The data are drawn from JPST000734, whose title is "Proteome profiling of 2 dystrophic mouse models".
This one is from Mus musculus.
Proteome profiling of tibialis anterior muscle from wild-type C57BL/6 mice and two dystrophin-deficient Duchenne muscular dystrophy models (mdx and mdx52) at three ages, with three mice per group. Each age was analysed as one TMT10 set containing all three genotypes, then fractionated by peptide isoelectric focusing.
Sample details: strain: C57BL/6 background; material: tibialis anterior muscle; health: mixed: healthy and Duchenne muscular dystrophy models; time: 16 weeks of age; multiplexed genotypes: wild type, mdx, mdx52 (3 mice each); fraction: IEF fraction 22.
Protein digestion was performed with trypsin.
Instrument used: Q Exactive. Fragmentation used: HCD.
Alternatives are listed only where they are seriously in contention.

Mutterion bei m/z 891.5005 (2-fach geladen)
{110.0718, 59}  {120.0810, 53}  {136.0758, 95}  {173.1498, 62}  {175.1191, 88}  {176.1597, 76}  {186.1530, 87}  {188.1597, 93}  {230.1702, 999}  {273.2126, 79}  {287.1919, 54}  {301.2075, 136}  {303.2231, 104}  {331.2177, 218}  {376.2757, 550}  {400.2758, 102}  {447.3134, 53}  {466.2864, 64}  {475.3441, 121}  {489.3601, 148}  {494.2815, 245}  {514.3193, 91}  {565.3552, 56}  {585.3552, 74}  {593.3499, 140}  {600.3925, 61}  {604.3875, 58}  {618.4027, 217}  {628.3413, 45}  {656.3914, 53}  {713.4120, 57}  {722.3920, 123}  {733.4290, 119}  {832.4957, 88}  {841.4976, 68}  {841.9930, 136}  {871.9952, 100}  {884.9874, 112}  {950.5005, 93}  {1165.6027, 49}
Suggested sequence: [+229.1629]-TYVEK[+100.0160]VDELK[+229.1629]
Match confidence: 90%
Next best: none in contention
Modified residues: a TMT 6/10/11-plex tag on the N-terminus, succinylation on K5 and a TMT 6/10/11-plex tag on K10; Chemical formula: C75[13C]8H134N14[15N]2O26; Precursor error: +0.0 ppm; Bonds covered: 9 of 9; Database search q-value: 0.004; Protein match: Acyl-CoA-binding protein (Dbi, P31786); Residues whose order the peaks leave open: none
Assignments:
376.28	y_1 +K[+229.1629]
489.36	y_2 +L
618.40	y_3 +E
733.43	y_4 +D
832.50	y_5 +V
331.22	b_1 +[+229.1629]-T
494.28	b_2 +Y
593.35	b_3 +V
722.39	b_4 +E
950.50	b_5 +K[+100.0160]
600.39	y_3-H2O
303.22	a_1
466.29	a_2
565.36	a_3
136.08	Imm-Y
230.17	tag ion